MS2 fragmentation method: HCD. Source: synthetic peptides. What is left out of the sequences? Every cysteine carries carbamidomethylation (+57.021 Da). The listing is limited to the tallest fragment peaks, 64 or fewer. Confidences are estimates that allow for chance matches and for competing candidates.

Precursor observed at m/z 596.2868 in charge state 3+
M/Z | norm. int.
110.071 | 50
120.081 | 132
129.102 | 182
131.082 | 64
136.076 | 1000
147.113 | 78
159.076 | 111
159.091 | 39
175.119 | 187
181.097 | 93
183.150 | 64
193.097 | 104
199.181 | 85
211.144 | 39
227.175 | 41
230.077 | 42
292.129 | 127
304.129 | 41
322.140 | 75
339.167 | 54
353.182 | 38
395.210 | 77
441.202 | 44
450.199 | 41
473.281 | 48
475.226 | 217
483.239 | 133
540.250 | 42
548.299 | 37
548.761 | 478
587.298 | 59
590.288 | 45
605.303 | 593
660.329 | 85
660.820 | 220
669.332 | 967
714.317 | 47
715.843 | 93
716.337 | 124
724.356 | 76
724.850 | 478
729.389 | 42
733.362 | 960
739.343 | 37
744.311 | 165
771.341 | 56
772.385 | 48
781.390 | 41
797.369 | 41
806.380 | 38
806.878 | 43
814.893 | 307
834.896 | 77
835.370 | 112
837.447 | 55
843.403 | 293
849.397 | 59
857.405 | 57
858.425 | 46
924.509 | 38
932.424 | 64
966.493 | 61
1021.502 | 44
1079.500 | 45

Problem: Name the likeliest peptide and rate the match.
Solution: TGYQQLFCCRLANR
Estimated probability: 99%
Other possibilities: nothing close

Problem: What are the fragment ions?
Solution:
136.08,immonium Y
669.33,y10++
733.36,y11++
605.30,y9++
724.85,y11-NH3++
548.76,y8++
814.89,y12++
843.40,y13++
660.82,y10-NH3++
475.23,y7++
175.12,y1
120.08,immonium F
292.13,internal YQ
159.08,b2
834.90,y13-NH3++
395.21,y6++
322.14,b3
932.42,y7-NH3
131.08,a2
772.39,y6-NH3
473.28,y4
590.29,parent-H2O+++
806.88,b13++
540.25,y8-NH3++
304.13,b3-H2O
450.20,b4
806.38,y12-NH3++

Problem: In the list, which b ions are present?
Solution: b2, b3, b4 and b13.

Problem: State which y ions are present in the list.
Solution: y1, y4, y6, y7, y8, y9, y10, y11, y12 and y13.

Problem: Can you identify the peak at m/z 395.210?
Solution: The identity of the m/z 395.210 peak is y6++: the last 6 residues (CRLANR), charge 2+.

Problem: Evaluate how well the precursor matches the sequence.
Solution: The error is -1.0 ppm, given a calculated m/z of 596.2874.